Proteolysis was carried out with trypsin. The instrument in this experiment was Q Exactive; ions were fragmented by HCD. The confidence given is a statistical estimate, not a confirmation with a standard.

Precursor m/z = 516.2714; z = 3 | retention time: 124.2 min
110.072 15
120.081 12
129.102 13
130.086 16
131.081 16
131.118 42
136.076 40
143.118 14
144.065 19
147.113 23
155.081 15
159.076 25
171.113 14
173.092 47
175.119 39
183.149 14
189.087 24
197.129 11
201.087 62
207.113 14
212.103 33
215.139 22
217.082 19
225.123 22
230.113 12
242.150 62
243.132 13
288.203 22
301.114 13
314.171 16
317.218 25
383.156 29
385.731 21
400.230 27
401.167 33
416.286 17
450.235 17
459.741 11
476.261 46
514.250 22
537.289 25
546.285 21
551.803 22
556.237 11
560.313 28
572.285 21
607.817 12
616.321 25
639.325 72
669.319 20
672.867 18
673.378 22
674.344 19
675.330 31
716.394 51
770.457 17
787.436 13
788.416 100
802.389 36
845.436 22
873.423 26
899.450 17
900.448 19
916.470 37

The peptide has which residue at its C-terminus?
Lysine, written K.

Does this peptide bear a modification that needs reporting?
No, none to report.

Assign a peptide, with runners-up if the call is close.
DTTTIVAEGNEVAVK
Reliability: 0.99

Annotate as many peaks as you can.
{"y1-H2O": 129.102, "y1-NH3": 130.086, "y1": 147.113, "a2": 189.087, "b2": 217.082, "y3": 317.218, "b4-H2O": 401.167, "y4": 416.286, "b5-H2O": 514.250, "y7": 716.394, "y8": 845.436, "y9-NH3": 899.450, "y9-NH3 isotope": 900.448, "y9": 916.470}

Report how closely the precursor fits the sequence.
Referenced to the computed m/z of 516.2701, the error is +2.4 ppm.

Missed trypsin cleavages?
Zero.

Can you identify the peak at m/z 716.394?
mz=716.394; ion=y7; description=the last 7 residues (GNEVAVK), charge 1+

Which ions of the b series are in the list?
b2.